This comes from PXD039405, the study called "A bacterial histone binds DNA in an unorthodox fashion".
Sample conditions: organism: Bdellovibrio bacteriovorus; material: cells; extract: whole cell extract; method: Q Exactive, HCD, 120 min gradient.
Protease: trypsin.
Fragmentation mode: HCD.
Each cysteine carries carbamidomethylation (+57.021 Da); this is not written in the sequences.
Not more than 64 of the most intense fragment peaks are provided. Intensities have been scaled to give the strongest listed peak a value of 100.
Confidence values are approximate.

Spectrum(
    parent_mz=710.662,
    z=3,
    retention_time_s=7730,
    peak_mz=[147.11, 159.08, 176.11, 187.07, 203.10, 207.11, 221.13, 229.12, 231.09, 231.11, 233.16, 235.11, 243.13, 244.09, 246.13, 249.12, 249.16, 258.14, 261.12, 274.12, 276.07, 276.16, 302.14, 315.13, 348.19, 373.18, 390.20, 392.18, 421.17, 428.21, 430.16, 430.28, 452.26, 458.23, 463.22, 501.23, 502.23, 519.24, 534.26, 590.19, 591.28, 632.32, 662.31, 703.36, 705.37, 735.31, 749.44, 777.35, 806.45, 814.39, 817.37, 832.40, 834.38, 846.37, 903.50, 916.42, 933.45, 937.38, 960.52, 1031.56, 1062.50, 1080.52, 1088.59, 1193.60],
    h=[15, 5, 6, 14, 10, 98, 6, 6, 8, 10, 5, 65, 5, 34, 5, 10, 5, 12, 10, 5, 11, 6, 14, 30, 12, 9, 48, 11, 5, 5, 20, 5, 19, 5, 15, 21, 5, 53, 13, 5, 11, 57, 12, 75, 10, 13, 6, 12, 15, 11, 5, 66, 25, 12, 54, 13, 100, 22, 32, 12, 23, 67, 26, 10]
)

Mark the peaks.
147.11 = y1, 159.08 = int(DA-CO), 187.07 = int(DA), 207.11 = a2, 221.13 = int(FT-CO), 229.12 = int(ID), 231.11 = int(FT-H2O), 235.11 = b2, 243.13 = int(LE), 244.09 = int(EN), 246.13 = int(CI-CO), 249.12 = int(FT), 258.14 = y2-H2O, 274.12 = int(CI), 276.07 = int(DC), 276.16 = y2, 302.14 = int(TEA), 315.13 = int(DAGA), 348.19 = b3, 373.18 = y3-NH3, 390.20 = y3, 392.18 = int(YID), 428.21 = int(ALEN), 458.23 = y8-H2O(2+), 463.22 = b4, 501.23 = y4-H2O, 519.24 = y4, 534.26 = b5, 591.28 = b6, 632.32 = y5, 662.31 = b7, 703.36 = y6, 777.35 = b8, 814.39 = y7-H2O, 832.40 = y7, 834.38 = y15(2+), 916.42 = y8-NH3, 933.45 = y8, 937.38 = b9, 1062.50 = y9-H2O, 1080.52 = y9, 1193.60 = y10

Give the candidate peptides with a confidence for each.
AYIDAGADCIFTEALENEK
Probability correct: 0.99
Other contenders: none

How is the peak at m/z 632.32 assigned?
That's y5 at m/z 632.32, in other words the last 5 residues (LENEK), charge 1+.

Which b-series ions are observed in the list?
b2, b3, b4, b5, b6, b7, b8 and b9.